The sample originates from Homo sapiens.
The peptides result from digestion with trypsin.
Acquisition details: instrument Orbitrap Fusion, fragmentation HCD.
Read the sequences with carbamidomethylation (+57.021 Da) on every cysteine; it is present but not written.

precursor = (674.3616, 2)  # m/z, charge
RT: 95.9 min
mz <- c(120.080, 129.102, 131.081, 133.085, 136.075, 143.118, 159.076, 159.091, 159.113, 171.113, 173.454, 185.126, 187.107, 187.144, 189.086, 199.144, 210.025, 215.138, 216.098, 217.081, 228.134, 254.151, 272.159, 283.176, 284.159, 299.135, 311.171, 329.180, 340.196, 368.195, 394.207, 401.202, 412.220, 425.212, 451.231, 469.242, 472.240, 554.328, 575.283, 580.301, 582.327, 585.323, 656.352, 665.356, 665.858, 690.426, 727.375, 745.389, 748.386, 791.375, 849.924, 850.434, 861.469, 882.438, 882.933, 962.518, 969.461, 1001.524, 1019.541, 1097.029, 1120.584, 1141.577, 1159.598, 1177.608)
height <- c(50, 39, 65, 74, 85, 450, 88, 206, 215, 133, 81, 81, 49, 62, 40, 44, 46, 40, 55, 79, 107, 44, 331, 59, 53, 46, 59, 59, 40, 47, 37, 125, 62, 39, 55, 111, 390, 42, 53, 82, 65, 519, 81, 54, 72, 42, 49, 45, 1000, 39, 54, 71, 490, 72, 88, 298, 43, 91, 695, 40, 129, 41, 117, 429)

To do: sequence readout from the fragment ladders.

A precursor at m/z 674.3616 with charge 2+ means a neutral mass of 1346.709 Da.

Start at 19.018 (water plus a proton) and follow the y series from the C-terminus:
y1 185.126: +166.108 = R(+10.01)
y2 272.159: +87.033 = S
y3 401.202: +129.043 = E
y4 472.240: +71.038 = A
y5 585.323: +113.083 = L/I
y6 748.386: +163.063 = Y
y7 861.469: +113.083 = L/I
y8 962.518: +101.049 = T
y9 1019.541: +57.023 = G
y10 1120.584: +101.043 = T
y11 1177.608: +57.024 = G
Interval from the last y ion to the full peptide (MH+): 170.11 = possibly A + V, or G + L/I

Start at 1.007 (a proton) and follow the b series from the N-terminus:
b2 171.113: +170.106 = possibly A + V, or G + L/I
b3 228.134: +57.021 = G
b4 329.180: +101.046 = T

Putting the steps together: <gap 170.106>GTGTLYLAESR[Label:13C(6)15N(4)]. This is not a full sequence. I and L are not distinguished.

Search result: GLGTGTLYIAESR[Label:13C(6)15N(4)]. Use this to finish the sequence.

170.106: GL, 170.106 by calculation
The whole peptide comes to 1346.707 Da, against 1346.709 measured.

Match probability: 99%
Peak identities: 185.126 y1 | 272.159 y2 | 401.202 y3 | 472.240 y4 | 585.323 y5 | 748.386 y6 | 861.469 y7 | 962.518 y8 | 1019.541 y9 | 1120.584 y10 | 1177.608 y11 | 171.113 b2 | 228.134 b3 | 329.180 b4 | 254.151 y2-18 | 1001.524 y9-18 | 1159.598 y11-18 | 580.301 y11-18^2 | 311.171 b4-18 | 368.195 b5-18 | 469.242 b6-18 | 582.327 b7-18 | 745.389 b8-18 | 143.118 a2 | 665.356 precursor-18^2 | 131.081 int GT-28 | 159.076 int GT | 187.144 int TL-28 | 189.086 int ES-28 | 215.138 int TL | 216.098 int GTG | 217.081 int ES | 136.075 Imm-Y | 665.858 precursor-18^2 13C